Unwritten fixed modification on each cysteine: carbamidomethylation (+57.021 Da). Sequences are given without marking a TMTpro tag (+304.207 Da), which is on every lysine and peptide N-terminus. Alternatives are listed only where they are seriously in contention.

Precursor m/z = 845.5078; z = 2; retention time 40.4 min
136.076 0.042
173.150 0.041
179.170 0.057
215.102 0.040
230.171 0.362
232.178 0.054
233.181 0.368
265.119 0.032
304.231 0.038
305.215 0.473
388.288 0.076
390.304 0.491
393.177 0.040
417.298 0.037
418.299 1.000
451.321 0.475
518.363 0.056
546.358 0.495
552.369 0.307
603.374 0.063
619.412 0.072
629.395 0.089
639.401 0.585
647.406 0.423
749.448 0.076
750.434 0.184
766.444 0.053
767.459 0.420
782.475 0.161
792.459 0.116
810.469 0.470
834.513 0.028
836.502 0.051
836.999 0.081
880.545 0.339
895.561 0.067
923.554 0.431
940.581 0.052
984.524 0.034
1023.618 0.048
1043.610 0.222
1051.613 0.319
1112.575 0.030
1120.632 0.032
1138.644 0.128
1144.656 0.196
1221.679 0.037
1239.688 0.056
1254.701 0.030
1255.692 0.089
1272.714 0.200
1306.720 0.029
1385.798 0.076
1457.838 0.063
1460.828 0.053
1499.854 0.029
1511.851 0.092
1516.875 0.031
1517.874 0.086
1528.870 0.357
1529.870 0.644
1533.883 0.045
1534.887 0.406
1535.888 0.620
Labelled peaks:
| m/z | ion |
|---|---|
| 136.08 | Y immonium |
| 265.12 | internal TY |
| 305.22 | intact tag |
| 390.30 | a1 |
| 393.18 | internal QTY |
| 418.30 | b1 |
| 451.32 | y1 |
| 518.36 | a2 |
| 546.36 | b2 |
| 552.37 | y2 |
| 619.41 | a3 |
| 629.40 | b3-H2O |
| 639.40 | y3 |
| 647.41 | b3 |
| 749.45 | y4-H2O |
| 750.43 | y4-NH3 |
| 767.46 | y4 |
| 782.48 | a4 |
| 792.46 | b4-H2O |
| 810.47 | b4 |
| 836.50 | precursor-H2O^2 |
| 837.00 | precursor-NH3^2 |
| 880.55 | y5 |
| 895.56 | a5 |
| 923.55 | b5 |
| 1023.62 | a6 |
| 1043.61 | y6 |
| 1051.61 | b6 |
| 1120.63 | b7-H2O |
| 1138.64 | b7 |
| 1144.66 | y7 |
| 1221.68 | b8-H2O |
| 1239.69 | b8 |
| 1254.70 | y8-H2O |
| 1255.69 | y8-NH3 |
| 1272.71 | y8 |
Top hit: IQTYLQSTK, confident
Molecular formula: C64[13C]14H130N14[15N]4O22; Theoretical neutral mass: 1688.9958 Da; Error: +3.1 ppm; Intensity explained: 68%; Bond coverage: 8 of 8; Species: Homo sapiens; Observed mass: 1689.001 Da; Order not fixed by the main ion series: none

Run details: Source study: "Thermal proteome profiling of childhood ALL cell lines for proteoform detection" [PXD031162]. Sample origin: Homo sapiens. Experimental condition: material: cells; health: childhood B cell precursor acute lymphoblastic leukemia; extract: soluble protein after heat treatment; fraction: 56. Proteolytic enzyme: trypsin. Fragmentation was carried out by HCD, with Q Exactive HF as the instrument.